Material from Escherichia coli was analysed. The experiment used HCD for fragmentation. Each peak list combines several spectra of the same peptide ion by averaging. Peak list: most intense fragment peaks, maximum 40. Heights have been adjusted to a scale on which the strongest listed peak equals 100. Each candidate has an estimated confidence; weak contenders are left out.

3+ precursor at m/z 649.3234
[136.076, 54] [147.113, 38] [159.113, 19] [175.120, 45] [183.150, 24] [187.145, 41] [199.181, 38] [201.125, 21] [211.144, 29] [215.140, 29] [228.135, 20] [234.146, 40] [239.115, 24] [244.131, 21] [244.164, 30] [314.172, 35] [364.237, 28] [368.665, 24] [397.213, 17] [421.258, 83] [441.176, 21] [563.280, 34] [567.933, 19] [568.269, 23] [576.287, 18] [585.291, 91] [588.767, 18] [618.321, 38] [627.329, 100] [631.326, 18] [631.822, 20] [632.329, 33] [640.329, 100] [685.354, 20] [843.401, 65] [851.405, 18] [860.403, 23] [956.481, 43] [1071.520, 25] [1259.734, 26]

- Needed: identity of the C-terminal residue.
  Lysine (K).

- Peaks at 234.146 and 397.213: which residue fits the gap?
  The gap equals 163.067 and corresponds to tyrosine (Y), which has a residue mass of 163.063.

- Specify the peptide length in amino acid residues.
  16 residues in total.

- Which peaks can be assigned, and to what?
  m/z 147.113: y1 +K
m/z 234.146: y2 +S
m/z 397.213: y3 +Y
m/z 843.401: y7
m/z 956.481: y8 +L
m/z 640.329: y10²⁺ +WH
m/z 860.403: y14²⁺
m/z 364.237: b3 +ILH
m/z 851.405: y14-H2O²⁺
m/z 199.181: a2
m/z 441.176: internal-HTSD
m/z 136.076: immonium Y

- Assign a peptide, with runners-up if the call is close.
    ILHTSDWHLGQNFYSK, confident

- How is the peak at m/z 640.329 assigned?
  m/z 640.329 is assigned as y10²⁺, that is, the last 10 residues (WHLGQNFYSK), charge 2+.

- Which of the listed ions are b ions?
  b3.

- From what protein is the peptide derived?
  Nuclease SbcCD subunit D (sbcD, P0AG76), residues 3 to 18.

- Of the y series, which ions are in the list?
  y1, y2, y3, y7, y8, y10 and y14.